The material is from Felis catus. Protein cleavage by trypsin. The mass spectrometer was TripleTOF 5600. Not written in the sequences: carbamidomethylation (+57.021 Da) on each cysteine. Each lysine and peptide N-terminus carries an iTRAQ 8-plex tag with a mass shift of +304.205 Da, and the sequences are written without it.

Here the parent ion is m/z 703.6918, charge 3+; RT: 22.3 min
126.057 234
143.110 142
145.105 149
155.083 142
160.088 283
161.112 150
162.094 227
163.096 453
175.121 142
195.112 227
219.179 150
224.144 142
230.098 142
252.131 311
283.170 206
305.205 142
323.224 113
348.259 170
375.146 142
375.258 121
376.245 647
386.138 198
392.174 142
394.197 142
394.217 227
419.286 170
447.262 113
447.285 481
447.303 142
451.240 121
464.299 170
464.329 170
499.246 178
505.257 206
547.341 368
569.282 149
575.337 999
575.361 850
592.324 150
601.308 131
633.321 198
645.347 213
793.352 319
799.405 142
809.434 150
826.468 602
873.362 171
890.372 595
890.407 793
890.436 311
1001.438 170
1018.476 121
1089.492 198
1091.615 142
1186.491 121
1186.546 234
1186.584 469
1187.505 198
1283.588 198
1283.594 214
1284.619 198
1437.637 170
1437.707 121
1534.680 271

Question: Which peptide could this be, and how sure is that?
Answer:
1. AAQPPGPPAQPCQLCGR 99%

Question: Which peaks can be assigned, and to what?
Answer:
ion	m/z
b3	575.337
y7	890.407
b1	376.245
b6	826.468
b2	447.285
a3	547.341
y6	793.352
y10	1186.546
int. PP	195.112
y11	1283.594
y4	505.257
y5	633.321
y9	1089.492
y7-NH3	873.362
a1	348.259
a2	419.286
y8-NH3	1001.438
b6-NH3	809.434
b9	1091.615
int. PG	155.083
y1	175.121
y3-NH3	375.146
y3	392.174

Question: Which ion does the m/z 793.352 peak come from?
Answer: At m/z 793.352: y6, corresponding to the last 6 residues (CQLCGR), charge 1+.

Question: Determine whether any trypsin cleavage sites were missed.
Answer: None present.

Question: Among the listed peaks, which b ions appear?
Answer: b1, b2, b3, b6 and b9.

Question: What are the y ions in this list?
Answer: y1, y3, y4, y5, y6, y7, y9, y10 and y11.